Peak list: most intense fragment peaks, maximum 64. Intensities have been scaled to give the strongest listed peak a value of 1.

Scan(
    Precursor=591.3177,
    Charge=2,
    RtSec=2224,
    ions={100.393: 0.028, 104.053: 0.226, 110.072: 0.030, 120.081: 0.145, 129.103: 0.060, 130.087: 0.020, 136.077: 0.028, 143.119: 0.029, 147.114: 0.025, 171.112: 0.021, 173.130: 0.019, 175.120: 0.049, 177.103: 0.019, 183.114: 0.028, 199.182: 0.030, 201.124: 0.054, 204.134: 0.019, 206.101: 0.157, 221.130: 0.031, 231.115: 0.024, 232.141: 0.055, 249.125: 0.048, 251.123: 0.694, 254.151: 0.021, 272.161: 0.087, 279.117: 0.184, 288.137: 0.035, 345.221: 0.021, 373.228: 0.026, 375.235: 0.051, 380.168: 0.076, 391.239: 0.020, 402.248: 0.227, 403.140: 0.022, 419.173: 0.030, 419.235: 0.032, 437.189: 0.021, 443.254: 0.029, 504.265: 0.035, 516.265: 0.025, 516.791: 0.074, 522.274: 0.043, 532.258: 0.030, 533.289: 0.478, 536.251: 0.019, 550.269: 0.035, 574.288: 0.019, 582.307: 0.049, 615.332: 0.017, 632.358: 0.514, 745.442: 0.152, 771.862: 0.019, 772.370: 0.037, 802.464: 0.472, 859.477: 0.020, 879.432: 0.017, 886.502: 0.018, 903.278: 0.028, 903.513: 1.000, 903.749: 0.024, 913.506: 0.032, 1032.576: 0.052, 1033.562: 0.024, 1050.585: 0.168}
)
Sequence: MFTGLVMGLGR (near certain, 99%)
Molecular formula: C52H88N14O13S2 | Calculated mass: 1180.6097 Da | Mass error: +9.5 ppm | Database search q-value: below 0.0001 | Observed mass: 1180.621 Da | Order not shown by the fragments: G8-L9
Fragment ions:
903.513: y9+
251.123: a2+
632.358: y6+
533.289: y5+
802.464: y8+
402.248: y4+
104.053: imm(M)
279.117: b2+
1050.585: y10+
745.442: y7+
120.081: imm(F)
272.161: TGL internal
380.168: b3+
516.791: y10-H2O++
232.141: y2+
1032.576: y10-H2O+
175.120: y1+
582.307: precursor-H2O++
249.125: FT internal
522.274: a5+
288.137: VMG internal
550.269: b5+
221.130: FT-CO internal
419.173: b4-H2O+
532.258: b5-H2O+
143.119: GL-CO internal
443.254: y9-H2O++
373.228: y7++
516.265: y5-NH3+
231.115: FT-H2O internal
1033.562: y10-NH3+
254.151: TGL-H2O internal
171.112: GL internal
437.189: b4+
615.332: y6-NH3+

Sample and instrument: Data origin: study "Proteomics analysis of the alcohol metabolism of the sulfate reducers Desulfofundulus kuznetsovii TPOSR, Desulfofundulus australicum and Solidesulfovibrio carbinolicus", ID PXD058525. Recorded for this sample: material: cells; genotype: wild type; treatment: electron donor: methanol; dose: 20 mM; medium: sulfate basal medium with cobalt and vitamin B12; time: mid-exponential phase. The peptides result from digestion with trypsin. Fragment spectra were generated by HCD and measured on Orbitrap Exploris 480.